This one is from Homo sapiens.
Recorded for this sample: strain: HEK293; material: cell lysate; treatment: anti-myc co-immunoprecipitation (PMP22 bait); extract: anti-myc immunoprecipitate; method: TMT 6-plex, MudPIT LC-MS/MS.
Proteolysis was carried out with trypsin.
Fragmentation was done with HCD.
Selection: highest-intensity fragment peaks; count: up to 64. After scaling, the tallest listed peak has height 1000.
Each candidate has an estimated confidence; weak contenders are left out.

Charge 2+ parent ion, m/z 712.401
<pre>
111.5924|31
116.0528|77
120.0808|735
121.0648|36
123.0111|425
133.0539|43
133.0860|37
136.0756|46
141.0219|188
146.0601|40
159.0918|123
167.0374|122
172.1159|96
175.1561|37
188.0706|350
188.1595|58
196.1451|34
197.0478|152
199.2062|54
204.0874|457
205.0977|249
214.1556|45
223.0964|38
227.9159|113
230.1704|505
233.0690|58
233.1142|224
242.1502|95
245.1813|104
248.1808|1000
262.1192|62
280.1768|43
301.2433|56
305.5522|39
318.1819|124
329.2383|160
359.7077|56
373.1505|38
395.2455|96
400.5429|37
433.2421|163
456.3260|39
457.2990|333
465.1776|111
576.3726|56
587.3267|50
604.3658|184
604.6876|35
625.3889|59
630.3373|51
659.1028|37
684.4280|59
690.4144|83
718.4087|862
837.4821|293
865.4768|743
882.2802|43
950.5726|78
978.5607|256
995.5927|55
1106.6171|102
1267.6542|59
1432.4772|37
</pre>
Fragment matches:
120.0808 → immonium F
159.0918 → immonium W
205.0977 → y1
230.1704 → tag ion
301.2433 → a1
318.1819 → y2
329.2383 → b1
457.2990 → b2
576.3726 → a3
604.3658 → b3
690.4144 → a4
718.4087 → b4
837.4821 → a5
865.4768 → b5
950.5726 → a6
978.5607 → b6
1106.6171 → b7
Likeliest peptide: (tmt)-VQFNFLQLW 99%
PTMs: a TMT 6/10/11-plex tag on the N-terminus; Chemical formula: C68[13C]4H103N14[15N]O15; Calculated monoisotopic mass: 1422.7863 Da; Matched intensity: 49%; Protein's organism: Homo sapiens; Observed mass: 1422.787 Da; Residues the ladder does not order: none